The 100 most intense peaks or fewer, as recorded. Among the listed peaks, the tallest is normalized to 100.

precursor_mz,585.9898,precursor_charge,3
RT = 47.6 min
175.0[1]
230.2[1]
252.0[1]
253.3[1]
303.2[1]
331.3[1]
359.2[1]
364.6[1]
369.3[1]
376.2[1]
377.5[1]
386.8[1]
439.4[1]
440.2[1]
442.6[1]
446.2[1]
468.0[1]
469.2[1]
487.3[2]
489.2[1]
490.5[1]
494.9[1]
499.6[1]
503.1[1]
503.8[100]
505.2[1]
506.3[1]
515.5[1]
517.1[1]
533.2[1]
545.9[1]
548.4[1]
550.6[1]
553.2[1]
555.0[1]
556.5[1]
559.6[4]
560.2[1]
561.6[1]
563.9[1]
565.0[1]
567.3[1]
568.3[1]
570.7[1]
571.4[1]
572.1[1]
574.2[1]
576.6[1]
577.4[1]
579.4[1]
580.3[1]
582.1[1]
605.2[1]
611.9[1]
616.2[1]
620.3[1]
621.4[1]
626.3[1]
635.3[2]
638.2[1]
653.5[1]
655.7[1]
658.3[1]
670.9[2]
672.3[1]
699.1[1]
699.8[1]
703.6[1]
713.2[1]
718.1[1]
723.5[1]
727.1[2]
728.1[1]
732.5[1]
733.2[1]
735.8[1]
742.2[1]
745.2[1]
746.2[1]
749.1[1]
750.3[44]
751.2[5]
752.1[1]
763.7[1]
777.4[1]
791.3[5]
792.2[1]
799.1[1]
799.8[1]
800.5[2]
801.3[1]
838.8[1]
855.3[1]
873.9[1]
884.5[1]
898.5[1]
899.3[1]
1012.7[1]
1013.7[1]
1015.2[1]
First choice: (+229.16)-ESAPGALREEALQR, 90%
Mods: a TMT 6/10/11-plex tag on the N-terminus | Calculated mass: 1754.9478 Da | Bonds covered: 2 of 13 | Protein match: Glutathione hydrolase 7 (Ggt7, Q99JP7) | Residues: 207-220 | Organism: Mus musculus | Order not fixed by the main ion series: E1-A11, L12-Q13
Fragment matches:
- b11²⁺, 670.9
- b13²⁺, 791.3

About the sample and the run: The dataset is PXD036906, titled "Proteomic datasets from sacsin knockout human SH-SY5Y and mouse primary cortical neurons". Species of origin: Mus musculus. The peptides result from digestion with trypsin. The fragments were produced by CID. Fragments were measured at unit resolution, so match them within 0.5 m/z.